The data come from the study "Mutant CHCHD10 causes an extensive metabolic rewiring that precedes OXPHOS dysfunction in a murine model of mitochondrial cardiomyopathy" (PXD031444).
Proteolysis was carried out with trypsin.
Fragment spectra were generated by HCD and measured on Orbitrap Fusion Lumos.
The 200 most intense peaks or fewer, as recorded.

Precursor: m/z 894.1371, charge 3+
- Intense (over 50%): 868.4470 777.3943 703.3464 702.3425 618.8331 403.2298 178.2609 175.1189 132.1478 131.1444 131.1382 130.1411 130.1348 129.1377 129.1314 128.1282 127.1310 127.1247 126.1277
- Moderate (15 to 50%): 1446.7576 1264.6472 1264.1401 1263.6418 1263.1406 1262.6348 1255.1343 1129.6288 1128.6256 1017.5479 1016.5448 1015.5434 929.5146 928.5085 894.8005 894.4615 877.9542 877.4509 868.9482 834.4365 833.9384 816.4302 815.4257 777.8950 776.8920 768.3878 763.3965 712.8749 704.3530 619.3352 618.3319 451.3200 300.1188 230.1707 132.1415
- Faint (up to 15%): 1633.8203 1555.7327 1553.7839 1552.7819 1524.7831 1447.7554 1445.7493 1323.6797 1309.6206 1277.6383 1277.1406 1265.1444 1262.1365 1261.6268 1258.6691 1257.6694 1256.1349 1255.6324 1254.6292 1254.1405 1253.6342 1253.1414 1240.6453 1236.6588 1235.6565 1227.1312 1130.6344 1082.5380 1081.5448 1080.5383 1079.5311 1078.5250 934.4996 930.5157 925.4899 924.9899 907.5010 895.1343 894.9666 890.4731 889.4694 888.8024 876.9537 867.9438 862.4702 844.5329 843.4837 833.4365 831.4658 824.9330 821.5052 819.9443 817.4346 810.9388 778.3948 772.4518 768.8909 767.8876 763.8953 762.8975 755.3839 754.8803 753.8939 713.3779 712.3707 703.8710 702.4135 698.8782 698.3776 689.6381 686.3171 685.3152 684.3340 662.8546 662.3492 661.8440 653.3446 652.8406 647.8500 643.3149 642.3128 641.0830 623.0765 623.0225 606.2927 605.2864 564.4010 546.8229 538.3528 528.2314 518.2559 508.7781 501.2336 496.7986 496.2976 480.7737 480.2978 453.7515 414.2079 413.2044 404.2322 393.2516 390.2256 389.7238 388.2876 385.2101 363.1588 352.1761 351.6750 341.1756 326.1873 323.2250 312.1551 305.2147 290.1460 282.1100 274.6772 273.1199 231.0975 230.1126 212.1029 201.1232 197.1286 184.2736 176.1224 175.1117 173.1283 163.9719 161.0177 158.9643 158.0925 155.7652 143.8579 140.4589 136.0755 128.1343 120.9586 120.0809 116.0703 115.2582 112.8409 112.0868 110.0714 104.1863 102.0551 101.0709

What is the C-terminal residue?
R (arginine).

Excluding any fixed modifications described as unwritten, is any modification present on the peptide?
Yes. To be listed: a TMTpro tag on the N-terminus.

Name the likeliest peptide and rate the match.
[TMTpro]-SRTEQLTDSTEISLLPSDIDR, probability 0.99

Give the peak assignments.
101.0709 Q immonium
102.0551 E immonium
112.0868 R-NH3 immonium
126.1277 tag reporter
127.1247 tag reporter
127.1310 tag reporter
128.1282 tag reporter
128.1343 tag reporter
129.1314 tag reporter
129.1377 tag reporter
130.1348 tag reporter
130.1411 tag reporter
131.1382 tag reporter
131.1444 tag reporter
132.1415 tag reporter
132.1478 tag reporter
158.0925 y1-NH3
173.1283 internal IS-CO
175.1189 y1
176.1224 y1 isotope
201.1232 internal IS
231.0975 internal TE
273.1199 y2-NH3
274.6772 b2++
282.1100 internal PSD-H2O
290.1460 y2
300.1188 internal PSD
305.2147 cleaved tag
351.6750 y6++
389.7238 b4++
390.2256 b4++ isotope
403.2298 y3
404.2322 y3 isotope
413.2044 internal LPSD
414.2079 internal LPSD isotope
453.7515 b5++
501.2336 y4-NH3
518.2559 y4
528.2314 internal PSDID
605.2864 y5
606.2927 y5 isotope
618.3319 b8++
652.8406 b9-H2O++
661.8440 b9++
662.3492 b9++ isotope
662.8546 b9++ 2nd isotope
684.3340 y6-H2O
685.3152 y6-NH3
686.3171 y6-NH3 isotope
702.3425 y6
703.3464 y6 isotope
704.3530 y6 2nd isotope
712.3707 b10++
712.8749 b10++ isotope
713.3779 b10++ 2nd isotope
767.8876 b11-H2O++
776.8920 b11++
777.3943 b11++ isotope
777.8950 b11++ 2nd isotope
778.3948 b11++ 3rd isotope
815.4257 y7
816.4302 y7 isotope
817.4346 y7 2nd isotope
833.4365 b12++
867.9438 b13-H2O++
876.9537 b13++
889.4694 b5-NH3
890.4731 b5-NH3 isotope
928.5085 y8
929.5146 y8 isotope
930.5157 y8 2nd isotope
1015.5434 y9
1016.5448 y9 isotope
1017.5479 y9 2nd isotope
1128.6256 y10
1129.6288 y10 isotope
1130.6344 y10 2nd isotope
1235.6565 b8
1236.6588 b8 isotope
1240.6453 y11-NH3
1257.6694 y11
1258.6691 y11 isotope
1445.7493 y13
1446.7576 y13 isotope
1447.7554 y13 2nd isotope
1524.7831 a11
1552.7819 b11
1553.7839 b11 isotope

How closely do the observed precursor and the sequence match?
Error +0.3 ppm vs. calculated m/z 894.1369.

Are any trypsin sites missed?
It contains 1, located after R2.